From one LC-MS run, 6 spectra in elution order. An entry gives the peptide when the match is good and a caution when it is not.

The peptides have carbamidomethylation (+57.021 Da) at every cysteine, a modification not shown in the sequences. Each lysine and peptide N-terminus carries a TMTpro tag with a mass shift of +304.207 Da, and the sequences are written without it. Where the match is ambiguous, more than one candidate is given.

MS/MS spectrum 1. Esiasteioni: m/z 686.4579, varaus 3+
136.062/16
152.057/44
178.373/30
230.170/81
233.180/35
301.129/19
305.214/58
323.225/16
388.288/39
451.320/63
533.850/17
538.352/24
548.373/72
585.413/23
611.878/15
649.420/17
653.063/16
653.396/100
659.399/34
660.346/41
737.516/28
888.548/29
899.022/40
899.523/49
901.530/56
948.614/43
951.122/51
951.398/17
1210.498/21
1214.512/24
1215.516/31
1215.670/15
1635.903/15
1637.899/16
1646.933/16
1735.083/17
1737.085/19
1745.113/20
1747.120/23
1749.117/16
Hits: {"KKPAATPK": "almost certain"}
Calculated monoisotopic mass: 2056.3515 Da; Measured neutral mass: 2056.352 Da; Residues the ladder does not order: P3-A5
Peak labels: 548.373: y2; 451.320: y1; 305.214: whole tag; 888.548: y6; 737.516: b1; 585.413: b2 2+; 649.420: y3

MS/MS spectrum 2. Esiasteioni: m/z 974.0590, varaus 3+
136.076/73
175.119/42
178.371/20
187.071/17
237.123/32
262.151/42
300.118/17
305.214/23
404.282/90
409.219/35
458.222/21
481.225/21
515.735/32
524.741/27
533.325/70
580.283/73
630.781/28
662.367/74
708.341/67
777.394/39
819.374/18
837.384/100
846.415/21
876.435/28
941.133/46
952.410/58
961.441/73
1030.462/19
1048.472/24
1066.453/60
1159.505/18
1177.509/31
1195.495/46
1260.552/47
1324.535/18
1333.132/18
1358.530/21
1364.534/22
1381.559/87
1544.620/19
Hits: {"VEEDS[+79.9663]DSETYGEENDEQGNFSR": "highly likely"}
Calculated monoisotopic mass: 2919.1528 Da; Measured neutral mass: 2919.155 Da; Residues the ladder does not order: S5-T9, G18-N19
Peak labels: 837.384: y7; 404.282: b1; 1381.559: y12; 662.367: b3; 580.283: y5; 136.076: Y immonium; 961.441: b6-H3PO4; 533.325: b2; 708.341: y6; 1066.453: y9; 952.410: y8; 1195.495: y10; 262.151: y2; 175.119: y1; 777.394: b4; 409.219: y3; 1177.509: b8-H3PO4; 1048.472: b7-H3PO4; 305.214: whole tag; 1364.534: y12-NH3; 1358.530: b9-H2O; 846.415: b5-H3PO4; 1544.620: y13; 819.374: y7-H2O; 1324.535: y11; 187.071: GE internal

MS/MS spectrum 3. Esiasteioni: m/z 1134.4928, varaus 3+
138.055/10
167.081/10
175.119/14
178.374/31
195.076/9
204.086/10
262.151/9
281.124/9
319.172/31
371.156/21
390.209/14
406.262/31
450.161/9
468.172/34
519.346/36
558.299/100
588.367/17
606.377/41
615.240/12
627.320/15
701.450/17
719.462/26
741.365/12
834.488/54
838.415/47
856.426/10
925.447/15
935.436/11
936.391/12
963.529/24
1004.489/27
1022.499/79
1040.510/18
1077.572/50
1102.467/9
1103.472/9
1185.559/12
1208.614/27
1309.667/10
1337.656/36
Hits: {"TISIDENMEPS[+79.9663]PTGDFYPSPNS[+79.9663]PAAGSR": "highly likely", "TISIDENMEPSPT[+79.9663]GDFYPSPNS[+79.9663]PAAGSR": "less likely"}
The peaks do not settle the modification site.
Calculated monoisotopic mass: 3400.4532 Da; Measured neutral mass: 3400.457 Da; Residues the ladder does not order: P10-S19, P20-S22, P23-A24
Peak labels (best match): 558.299: y6; 1022.499: y11-H3PO4; 834.488: b5; 1077.572: b7; 838.415: y9-H3PO4; 606.377: b3; 1337.656: b9; 519.346: b2; 319.172: y3; 406.262: b1; 1208.614: b8; 719.462: b4; 963.529: b6; 371.156: PTGD internal; 701.450: b4-H2O; 588.367: b3-H2O; 925.447: y10-H3PO4; 627.320: y7-H3PO4; 390.209: y4; 175.119: y1; 936.391: y9; 1185.559: y12-H3PO4; 741.365: y8-H3PO4; 1309.667: a9; 1103.472: y11-H2O isotope; 262.151: y2; 1102.467: y11-H2O

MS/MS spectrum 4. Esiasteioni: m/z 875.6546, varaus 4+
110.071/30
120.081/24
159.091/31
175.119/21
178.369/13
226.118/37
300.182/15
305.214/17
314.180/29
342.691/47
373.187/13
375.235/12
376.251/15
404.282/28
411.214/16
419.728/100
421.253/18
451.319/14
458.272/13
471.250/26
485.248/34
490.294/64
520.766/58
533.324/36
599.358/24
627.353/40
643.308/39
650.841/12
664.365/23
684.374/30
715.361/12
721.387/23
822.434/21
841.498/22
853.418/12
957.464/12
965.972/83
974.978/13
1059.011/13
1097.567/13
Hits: {"ANHGPGMAMNWPQFEEWSADLNRT[+79.9663]LSR": "about even", "ANHGPGMAMNWPQFEEWSADLNRTLS[+79.9663]R": "less likely"}
The peaks do not settle the modification site.
Measured neutral mass: 3498.589 Da
Peak labels (best match): 419.728: b6 2+; 965.972: y16-H3PO4 2+; 490.294: b2; 520.766: b8 2+; 342.691: b4 2+; 627.353: b3; 643.308: b10 2+; 226.118: PQ internal; 485.248: b7 2+; 159.091: W immonium; 684.374: b4; 110.071: H immonium; 314.180: b3 2+; 120.081: F immonium; 599.358: a3; 841.498: y7-H3PO4; 175.119: y1; 421.253: y7-H3PO4 2+; 305.214: whole tag; 411.214: b6-NH3 2+; 376.251: b1; 458.272: y4-H3PO4; 1059.011: y17-H3PO4 2+; 373.187: PQF internal; 715.361: y12-H3PO4 2+; 853.418: y14-H3PO4 2+; 650.841: y11-H3PO4 2+; 375.235: y3

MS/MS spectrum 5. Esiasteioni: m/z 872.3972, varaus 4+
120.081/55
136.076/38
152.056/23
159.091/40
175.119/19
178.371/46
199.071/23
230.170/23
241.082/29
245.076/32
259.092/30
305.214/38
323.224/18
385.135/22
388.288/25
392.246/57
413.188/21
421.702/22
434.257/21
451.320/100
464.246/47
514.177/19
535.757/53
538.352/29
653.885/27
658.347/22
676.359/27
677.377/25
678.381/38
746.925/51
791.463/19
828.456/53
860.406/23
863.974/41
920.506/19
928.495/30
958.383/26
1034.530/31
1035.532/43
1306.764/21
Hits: {"SSS[+79.9663]QDS[+79.9663]LDESMEAYWTELENIKR": "about even", "SS[+79.9663]SQDS[+79.9663]LDESMEAYWTELENIKR": "less likely", "SSS[+79.9663]QDSLDES[+79.9663]MEAYWTELENIKR": "less likely"}
The peaks do not settle the modification site.
Measured neutral mass: 3485.560 Da
Peak labels (best match): 392.246: b1; 828.456: y10 2+; 746.925: y9 2+; 863.974: y11 2+; 159.091: W immonium; 305.214: whole tag; 136.076: Y immonium; 928.495: y12 2+; 653.885: y8 2+; 676.359: b4-H3PO4; 958.383: b6-H3PO4; 1306.764: y8; 175.119: y1

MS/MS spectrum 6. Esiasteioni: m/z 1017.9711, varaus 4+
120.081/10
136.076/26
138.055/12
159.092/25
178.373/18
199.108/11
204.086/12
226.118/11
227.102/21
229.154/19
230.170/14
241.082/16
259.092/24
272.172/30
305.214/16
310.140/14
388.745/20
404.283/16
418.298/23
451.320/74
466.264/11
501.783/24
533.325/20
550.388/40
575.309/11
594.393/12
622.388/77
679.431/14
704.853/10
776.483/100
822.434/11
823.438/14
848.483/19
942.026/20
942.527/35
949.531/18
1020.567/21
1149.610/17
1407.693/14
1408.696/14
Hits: {"IGFPETAEEELEEIASENSDSIYS[+79.9663]ST[+79.9663]PEVK": "less likely", "IGFPETAEEELEEIASENSDSIYS[+79.9663]S[+79.9663]TPEVK": "less likely", "IGFPETAEEELEEIASENSDSIY[+79.9663]SST[+79.9663]PEVK": "less likely", "IGFPETAEEELEEIASENSDSIY[+79.9663]SS[+79.9663]TPEVK": "less likely"}
The peaks do not settle the modification site.
Measured neutral mass: 4067.855 Da
Peak labels (best match): 776.483: y4; 622.388: b3; 451.320: y1; 550.388: y2; 136.076: Y immonium; 259.092: EE internal; 418.298: b1; 227.102: PE internal; 1020.567: b7; 388.745: y4 2+; 848.483: b5; 949.531: b6; 1149.610: b8; 305.214: whole tag; 241.082: EE-H2O internal; 679.431: y3; 1408.696: b10 isotope; 1407.693: b10; 594.393: a3; 199.108: PE-CO internal; 120.081: F immonium

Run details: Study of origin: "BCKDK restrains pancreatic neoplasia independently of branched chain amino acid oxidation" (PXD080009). This one is from Mus musculus. Conditions of this sample: material: pancreas tissue; extract: phosphopeptide enrichment (Fe-NTA). Proteins were digested with trypsin. Tandem mass spectra were obtained on Orbitrap Fusion Lumos by means of HCD fragmentation.